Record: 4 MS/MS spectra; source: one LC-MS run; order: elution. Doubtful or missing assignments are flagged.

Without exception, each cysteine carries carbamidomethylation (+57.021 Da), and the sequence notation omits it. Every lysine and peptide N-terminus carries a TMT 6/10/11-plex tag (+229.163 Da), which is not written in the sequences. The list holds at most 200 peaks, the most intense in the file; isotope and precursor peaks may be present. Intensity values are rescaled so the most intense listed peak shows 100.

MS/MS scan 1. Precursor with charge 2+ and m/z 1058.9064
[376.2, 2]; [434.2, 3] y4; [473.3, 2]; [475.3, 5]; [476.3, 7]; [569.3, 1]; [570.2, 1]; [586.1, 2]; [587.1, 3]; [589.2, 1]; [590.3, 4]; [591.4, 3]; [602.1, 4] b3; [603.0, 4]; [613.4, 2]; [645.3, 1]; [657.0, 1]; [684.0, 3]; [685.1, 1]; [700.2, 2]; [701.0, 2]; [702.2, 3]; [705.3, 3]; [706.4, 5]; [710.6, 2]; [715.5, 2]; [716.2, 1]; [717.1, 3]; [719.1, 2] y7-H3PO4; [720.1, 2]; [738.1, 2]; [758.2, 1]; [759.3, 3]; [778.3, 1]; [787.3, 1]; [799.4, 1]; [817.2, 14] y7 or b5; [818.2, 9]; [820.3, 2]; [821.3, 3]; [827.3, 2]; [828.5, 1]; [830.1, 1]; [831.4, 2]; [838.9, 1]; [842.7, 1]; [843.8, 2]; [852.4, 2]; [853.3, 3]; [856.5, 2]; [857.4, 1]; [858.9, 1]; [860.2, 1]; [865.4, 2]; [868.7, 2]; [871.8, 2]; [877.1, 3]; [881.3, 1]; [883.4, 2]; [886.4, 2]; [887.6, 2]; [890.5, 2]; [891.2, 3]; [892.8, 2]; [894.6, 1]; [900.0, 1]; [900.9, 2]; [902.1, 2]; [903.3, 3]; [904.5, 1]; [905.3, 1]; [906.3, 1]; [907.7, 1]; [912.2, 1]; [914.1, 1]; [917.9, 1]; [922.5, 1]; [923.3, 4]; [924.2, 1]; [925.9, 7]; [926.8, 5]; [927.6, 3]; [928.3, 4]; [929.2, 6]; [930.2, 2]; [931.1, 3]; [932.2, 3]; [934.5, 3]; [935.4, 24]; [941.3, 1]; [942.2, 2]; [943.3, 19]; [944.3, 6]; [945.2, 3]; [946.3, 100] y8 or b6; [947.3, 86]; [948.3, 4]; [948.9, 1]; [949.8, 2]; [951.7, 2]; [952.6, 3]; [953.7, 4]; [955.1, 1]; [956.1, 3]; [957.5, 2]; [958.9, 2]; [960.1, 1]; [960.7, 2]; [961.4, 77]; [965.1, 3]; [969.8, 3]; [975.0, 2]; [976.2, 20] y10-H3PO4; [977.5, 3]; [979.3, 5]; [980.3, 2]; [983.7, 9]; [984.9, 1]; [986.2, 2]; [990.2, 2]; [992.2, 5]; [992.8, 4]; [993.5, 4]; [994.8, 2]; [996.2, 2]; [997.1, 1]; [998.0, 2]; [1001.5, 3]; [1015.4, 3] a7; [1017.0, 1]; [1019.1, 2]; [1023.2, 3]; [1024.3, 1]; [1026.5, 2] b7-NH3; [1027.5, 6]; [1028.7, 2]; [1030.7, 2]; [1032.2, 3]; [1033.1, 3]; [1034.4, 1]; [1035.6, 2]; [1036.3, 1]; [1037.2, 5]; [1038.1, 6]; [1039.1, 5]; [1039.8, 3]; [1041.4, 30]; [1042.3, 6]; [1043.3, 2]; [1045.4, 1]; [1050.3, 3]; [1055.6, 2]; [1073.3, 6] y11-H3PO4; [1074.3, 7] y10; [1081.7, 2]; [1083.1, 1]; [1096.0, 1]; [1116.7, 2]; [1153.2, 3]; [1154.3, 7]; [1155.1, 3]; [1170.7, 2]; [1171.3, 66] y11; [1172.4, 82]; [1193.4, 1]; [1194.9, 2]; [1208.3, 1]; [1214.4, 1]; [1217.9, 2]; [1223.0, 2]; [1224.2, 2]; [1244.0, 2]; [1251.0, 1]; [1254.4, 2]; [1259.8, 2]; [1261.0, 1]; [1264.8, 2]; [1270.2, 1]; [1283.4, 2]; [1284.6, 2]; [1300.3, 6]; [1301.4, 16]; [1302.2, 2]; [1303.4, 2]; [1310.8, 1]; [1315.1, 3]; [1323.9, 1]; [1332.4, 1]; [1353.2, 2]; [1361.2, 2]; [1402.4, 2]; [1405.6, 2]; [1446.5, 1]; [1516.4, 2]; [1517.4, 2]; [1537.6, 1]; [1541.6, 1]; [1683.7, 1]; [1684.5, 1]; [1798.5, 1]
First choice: NEENTEPGAES(ph)SENADD (prob. 0.50) or NEENTEPGAESS(ph)ENADD (prob. 0.45)
Localization is not certain.
Protein: Matrin-3 (MATR3, P43243)

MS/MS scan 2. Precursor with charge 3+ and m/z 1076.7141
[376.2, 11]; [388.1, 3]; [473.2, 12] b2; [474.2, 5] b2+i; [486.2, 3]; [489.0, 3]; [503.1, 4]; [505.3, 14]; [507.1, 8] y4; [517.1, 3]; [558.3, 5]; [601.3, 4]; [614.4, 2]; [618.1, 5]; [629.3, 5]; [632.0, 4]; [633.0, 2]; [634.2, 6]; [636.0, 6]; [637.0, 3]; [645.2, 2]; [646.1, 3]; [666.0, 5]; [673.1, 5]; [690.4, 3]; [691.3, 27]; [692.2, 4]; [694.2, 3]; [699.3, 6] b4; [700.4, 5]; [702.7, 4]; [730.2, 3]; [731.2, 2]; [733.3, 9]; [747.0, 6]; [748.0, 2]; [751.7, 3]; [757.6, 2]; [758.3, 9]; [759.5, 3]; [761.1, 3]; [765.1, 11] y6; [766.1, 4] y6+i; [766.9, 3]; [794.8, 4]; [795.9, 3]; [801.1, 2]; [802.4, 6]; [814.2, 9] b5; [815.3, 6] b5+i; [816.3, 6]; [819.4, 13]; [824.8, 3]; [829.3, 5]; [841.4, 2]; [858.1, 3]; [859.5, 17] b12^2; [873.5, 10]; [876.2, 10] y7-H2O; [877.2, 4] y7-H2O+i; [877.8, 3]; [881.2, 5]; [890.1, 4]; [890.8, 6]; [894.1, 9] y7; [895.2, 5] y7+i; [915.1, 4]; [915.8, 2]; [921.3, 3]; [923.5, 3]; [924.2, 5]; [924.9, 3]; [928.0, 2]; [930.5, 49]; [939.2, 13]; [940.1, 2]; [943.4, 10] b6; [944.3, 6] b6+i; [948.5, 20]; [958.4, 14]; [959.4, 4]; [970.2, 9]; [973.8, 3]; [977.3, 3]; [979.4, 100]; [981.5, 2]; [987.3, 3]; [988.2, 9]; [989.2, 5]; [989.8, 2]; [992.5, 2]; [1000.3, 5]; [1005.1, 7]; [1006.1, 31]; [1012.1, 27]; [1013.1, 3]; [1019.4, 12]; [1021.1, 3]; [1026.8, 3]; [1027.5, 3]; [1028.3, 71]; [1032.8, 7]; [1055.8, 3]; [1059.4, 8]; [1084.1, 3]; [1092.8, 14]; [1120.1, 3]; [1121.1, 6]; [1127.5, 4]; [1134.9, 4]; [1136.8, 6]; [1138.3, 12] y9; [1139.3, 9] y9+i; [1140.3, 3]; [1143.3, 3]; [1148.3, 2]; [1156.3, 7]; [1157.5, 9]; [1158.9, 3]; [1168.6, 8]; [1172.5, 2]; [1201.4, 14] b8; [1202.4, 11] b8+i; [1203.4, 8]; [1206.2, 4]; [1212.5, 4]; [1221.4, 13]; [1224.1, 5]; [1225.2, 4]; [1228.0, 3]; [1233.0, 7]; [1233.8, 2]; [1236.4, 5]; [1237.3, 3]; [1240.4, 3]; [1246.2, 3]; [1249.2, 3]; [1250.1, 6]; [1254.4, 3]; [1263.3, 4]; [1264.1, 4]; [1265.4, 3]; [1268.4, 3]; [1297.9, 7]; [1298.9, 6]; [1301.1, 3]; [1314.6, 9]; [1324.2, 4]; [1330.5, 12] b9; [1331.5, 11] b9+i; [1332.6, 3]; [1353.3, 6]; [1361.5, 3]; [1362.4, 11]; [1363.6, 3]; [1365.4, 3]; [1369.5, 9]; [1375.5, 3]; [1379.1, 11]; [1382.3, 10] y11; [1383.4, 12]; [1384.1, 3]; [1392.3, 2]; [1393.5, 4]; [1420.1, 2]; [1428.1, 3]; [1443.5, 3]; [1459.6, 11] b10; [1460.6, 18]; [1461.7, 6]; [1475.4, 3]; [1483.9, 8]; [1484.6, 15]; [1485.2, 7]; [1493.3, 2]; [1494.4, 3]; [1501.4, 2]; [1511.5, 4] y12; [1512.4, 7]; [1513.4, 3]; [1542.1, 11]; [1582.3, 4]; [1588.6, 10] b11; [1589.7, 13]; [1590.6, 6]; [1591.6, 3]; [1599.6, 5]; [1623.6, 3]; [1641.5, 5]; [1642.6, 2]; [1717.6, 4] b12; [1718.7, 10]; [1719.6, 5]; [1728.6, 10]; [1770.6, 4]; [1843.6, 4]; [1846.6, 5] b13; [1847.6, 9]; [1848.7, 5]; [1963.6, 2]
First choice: NEPEDEEEEEEEEDEDEEEEDEDE (prob. 0.90)
Elemental formula: C122[13C]4H179N26[15N]O72
Calculated monoisotopic mass: 3227.1280 Da
Intensity explained: 17%
Bonds covered: 14 of 23
Protein: High mobility group protein B2 (HMGB2, P26583)

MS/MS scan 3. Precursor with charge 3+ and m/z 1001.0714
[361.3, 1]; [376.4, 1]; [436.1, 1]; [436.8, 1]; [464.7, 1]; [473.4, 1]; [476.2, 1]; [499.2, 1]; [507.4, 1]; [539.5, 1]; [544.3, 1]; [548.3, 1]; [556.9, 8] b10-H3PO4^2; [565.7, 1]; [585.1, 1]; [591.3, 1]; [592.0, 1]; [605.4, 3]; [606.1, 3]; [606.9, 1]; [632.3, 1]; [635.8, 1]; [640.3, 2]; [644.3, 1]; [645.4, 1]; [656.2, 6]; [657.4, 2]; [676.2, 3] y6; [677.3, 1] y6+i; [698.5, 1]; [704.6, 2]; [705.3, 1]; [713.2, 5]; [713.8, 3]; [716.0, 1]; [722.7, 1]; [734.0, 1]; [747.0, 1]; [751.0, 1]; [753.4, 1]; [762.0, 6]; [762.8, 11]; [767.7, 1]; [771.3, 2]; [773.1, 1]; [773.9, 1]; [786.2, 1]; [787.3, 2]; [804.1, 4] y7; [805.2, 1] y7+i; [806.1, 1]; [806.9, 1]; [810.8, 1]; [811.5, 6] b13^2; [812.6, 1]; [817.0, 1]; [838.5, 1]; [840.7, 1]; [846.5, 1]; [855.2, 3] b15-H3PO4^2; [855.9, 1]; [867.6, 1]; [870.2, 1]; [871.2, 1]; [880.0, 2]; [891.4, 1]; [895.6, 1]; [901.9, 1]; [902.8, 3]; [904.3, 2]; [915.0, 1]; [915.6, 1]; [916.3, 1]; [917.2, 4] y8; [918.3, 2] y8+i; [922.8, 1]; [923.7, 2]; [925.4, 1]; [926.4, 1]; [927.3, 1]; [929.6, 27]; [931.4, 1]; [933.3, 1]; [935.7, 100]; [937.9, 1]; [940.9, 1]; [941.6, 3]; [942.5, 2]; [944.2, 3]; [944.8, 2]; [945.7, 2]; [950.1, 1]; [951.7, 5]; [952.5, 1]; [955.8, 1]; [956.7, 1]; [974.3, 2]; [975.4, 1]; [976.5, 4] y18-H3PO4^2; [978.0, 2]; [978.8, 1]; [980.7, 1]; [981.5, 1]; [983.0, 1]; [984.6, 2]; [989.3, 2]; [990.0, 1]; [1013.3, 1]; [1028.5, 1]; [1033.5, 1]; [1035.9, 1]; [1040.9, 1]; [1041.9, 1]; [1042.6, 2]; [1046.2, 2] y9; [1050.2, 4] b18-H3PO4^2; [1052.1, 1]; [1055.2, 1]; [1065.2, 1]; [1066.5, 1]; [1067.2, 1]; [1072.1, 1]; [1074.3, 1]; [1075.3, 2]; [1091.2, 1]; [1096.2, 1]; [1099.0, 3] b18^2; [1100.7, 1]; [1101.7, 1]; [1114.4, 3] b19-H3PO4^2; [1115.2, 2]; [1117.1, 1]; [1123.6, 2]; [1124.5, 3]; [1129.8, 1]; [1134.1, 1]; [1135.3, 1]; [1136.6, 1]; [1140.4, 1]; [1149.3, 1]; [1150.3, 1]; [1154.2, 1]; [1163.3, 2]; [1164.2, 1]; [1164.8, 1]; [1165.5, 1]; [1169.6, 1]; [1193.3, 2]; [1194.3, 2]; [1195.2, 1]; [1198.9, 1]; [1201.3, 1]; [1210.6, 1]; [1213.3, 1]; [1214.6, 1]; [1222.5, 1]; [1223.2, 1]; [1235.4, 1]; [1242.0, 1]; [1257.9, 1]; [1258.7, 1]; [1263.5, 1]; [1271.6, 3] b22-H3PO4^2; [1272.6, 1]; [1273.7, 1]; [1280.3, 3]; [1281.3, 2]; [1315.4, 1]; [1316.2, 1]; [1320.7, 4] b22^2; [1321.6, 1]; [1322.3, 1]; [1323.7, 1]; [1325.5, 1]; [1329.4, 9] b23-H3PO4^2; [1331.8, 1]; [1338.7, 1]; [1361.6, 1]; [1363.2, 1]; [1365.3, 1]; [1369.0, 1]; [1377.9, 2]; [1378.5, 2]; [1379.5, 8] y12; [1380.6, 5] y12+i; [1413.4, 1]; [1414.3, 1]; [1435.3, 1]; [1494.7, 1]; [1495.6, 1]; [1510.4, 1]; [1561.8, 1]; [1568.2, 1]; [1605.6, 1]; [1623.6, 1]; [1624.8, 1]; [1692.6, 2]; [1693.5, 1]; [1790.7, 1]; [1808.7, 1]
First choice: GAAS(ph)QARGSDS(ph)EDGEFEIQAEDDAR at M+1 (prob. 0.50) or GAASQARGS(ph)DS(ph)EDGEFEIQAEDDAR at M+1 (prob. 0.25) or GAAS(ph)QARGSDS(ph)EDGEFEIQ(deam)AEDDAR (prob. 0.20)
Protein: ATP-dependent RNA helicase DDX54 (DDX54, Q8TDD1)

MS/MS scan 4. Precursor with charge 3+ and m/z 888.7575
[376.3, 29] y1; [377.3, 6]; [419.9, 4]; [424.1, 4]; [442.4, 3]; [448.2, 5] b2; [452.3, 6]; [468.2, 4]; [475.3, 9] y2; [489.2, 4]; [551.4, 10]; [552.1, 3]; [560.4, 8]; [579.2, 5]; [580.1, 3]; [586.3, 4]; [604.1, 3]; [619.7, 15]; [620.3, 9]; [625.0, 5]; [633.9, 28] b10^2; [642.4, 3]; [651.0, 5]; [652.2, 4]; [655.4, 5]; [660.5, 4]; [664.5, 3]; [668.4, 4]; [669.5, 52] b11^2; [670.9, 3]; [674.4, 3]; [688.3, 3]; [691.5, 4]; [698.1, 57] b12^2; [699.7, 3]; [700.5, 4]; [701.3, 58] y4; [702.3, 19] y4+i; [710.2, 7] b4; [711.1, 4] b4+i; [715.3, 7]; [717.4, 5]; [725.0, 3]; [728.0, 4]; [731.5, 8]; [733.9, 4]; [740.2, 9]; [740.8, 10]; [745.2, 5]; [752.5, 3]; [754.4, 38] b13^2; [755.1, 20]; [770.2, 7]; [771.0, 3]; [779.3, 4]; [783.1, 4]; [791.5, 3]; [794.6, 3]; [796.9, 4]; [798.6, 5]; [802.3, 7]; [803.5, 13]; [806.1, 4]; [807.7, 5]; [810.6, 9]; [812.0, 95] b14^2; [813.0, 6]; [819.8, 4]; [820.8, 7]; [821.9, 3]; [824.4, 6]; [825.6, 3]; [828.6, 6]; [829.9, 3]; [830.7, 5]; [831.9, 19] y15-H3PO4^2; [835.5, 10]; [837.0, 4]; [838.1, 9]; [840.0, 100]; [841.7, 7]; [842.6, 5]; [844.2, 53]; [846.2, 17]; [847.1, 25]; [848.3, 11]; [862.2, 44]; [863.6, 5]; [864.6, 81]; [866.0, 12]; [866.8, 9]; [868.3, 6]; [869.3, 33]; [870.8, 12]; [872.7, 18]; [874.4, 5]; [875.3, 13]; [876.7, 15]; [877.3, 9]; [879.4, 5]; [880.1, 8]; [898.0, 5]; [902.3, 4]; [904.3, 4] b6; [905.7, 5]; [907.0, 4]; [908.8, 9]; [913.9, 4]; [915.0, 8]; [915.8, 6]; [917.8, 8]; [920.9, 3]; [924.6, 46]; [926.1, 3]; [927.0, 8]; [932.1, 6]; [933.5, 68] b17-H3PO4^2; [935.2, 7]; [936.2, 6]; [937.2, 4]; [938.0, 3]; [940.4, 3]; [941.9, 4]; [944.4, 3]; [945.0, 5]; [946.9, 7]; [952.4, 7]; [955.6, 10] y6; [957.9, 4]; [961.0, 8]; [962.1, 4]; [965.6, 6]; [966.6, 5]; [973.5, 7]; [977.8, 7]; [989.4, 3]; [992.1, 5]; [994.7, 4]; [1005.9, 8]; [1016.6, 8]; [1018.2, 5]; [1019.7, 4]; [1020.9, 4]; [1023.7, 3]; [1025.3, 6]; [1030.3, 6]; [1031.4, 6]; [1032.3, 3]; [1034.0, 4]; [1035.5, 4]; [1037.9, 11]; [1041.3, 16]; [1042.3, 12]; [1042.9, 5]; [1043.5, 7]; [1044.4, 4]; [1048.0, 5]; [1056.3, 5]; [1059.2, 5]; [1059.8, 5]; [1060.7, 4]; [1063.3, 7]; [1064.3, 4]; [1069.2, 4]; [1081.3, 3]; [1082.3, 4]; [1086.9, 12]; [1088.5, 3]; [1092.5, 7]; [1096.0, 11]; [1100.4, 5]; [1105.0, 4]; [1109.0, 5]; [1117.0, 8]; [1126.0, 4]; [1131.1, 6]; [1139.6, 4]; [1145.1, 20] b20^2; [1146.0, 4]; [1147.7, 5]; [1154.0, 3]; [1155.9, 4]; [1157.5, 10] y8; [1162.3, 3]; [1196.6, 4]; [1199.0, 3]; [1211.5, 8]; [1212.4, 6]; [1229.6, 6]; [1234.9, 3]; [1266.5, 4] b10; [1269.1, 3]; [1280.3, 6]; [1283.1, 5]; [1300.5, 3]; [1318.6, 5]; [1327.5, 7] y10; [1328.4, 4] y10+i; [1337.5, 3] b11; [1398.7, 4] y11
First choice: FAMMHGGTGFAGIDSSS(ph)PEVK (prob. 0.75) or FAMMHGGTGFAGIDS(ph)SSPEVK (prob. 0.20) or FAMMHGGTGFAGIDSS(ph)SPEVK (prob. 0.05)
Localization is not certain.
Protein: Poly(rC)-binding protein 1 (PCBP1, Q15365)

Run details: Sample origin: Homo sapiens. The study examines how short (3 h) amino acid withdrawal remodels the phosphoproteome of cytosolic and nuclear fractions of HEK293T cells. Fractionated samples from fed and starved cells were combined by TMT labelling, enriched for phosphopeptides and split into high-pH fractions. Recorded for this sample: strain: HEK293T; material: cells; extract: phosphopeptide enrichment (Fe-NTA); fraction: 1. The proteins underwent trypsin digestion. Mass spectrometer Orbitrap Fusion Lumos, fragmentation CID. Fragment m/z values are accurate only to about 0.5.